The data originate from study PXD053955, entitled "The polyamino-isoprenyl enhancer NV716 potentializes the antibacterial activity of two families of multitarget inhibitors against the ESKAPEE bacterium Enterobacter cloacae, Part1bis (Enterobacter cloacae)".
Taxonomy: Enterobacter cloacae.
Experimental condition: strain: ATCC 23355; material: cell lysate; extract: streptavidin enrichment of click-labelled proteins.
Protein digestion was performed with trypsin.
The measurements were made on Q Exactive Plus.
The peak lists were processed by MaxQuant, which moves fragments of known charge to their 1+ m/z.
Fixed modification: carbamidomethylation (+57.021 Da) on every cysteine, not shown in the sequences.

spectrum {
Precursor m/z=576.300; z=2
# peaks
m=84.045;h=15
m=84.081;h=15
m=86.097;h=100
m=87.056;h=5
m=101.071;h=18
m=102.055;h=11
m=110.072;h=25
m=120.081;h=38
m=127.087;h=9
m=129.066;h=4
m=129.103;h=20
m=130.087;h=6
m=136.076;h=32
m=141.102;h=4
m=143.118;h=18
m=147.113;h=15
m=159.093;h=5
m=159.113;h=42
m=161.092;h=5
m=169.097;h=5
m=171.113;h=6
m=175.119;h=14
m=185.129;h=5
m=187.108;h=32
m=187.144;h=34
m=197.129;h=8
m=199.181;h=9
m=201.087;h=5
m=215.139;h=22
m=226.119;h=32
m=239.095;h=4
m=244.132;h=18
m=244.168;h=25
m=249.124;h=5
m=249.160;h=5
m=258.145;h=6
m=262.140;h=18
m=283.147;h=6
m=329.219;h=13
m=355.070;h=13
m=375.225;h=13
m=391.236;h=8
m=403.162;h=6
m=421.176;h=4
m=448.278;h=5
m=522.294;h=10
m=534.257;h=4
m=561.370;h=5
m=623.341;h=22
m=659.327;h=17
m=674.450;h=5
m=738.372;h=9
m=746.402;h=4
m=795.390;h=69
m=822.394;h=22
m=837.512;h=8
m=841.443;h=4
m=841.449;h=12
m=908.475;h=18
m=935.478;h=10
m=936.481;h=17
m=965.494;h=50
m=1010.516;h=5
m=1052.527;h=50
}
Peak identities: 147.113 y_1+; 262.140 y_2+; 375.225 y_3+; 522.294 y_4+; 623.341 y_5+; 738.372 y_6+; 795.390 y_7+; 908.475 y_8+; 965.494 y_9+; 1052.527 y_10+; 187.108 b_2+; 244.132 b_3+; 129.103 y_1-H2O+; 130.087 y_1-NH3+; 169.097 b_2-H2O+; 226.119 b_3-H2O+; 159.113 a_2+; 143.118 int(GL-CO); 171.113 int(GL); 249.124 int(TF); 258.145 int(SGL); 421.176 int(GDTF); 84.081 K-NH3 immonium; 86.097 L/I immonium; 120.081 F immonium
Candidates, best first:
- VSGLGDTFIDK | 99%
Elemental formula: C51H82N12O18
Calculated monoisotopic mass: 1150.5870 Da
Explained intensity: 59%
Backbone bonds with an ion: 10 of 10
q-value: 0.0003
Residues the ladder does not order: none